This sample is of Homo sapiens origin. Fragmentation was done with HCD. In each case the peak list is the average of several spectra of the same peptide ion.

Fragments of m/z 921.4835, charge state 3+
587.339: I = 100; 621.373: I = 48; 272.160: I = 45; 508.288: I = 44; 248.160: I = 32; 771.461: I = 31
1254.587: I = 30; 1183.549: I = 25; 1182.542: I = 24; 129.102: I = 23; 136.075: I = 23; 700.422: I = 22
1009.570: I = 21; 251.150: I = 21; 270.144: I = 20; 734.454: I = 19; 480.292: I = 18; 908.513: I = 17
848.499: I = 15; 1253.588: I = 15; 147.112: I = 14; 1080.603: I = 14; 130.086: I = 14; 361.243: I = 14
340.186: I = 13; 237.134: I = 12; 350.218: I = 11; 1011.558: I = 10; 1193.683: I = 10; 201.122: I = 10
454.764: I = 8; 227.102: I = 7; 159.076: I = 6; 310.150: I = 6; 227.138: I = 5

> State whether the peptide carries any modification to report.
No, there is none to report.

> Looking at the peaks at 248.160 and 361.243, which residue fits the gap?
Here the gap is 113.083, a match for leucine or isoleucine (L/I) with its residue mass of 113.084.

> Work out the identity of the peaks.
147.112 = y1 | 248.160 = y2 | 361.243 = y3 | 587.339 = y5 | 700.422 = y6 | 771.461 = y7 | 908.513 = y8 | 454.764 = y8^2 | 1009.570 = y9 | 1080.603 = y10 | 1193.683 = y11 | 159.076 = b2 | 272.160 = b3 | 508.288 = b5 | 621.373 = b6 | 734.454 = b7 | 848.499 = b8 | 1011.558 = b9 | 129.102 = y1-H2O | 130.086 = y1-NH3 | 237.134 = y4-NH3^2 | 480.292 = a5 | 227.102 = PE internal | 251.150 = HL internal | 310.150 = ATH internal | 340.186 = LPE internal | 350.218 = IVH internal | 136.075 = imm. Y

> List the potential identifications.
SAIVHLINYQDDAELATHALPELTK [secure]

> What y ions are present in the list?
y1, y2, y3, y5, y6, y7, y8, y9, y10 and y11.

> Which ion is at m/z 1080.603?
The identity of the m/z 1080.603 peak is y10: the last 10 residues (ATHALPELTK), charge 1+.

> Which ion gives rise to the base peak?
m/z 587.339 is labelled y5, which refers to the last 5 residues (PELTK), charge 1+.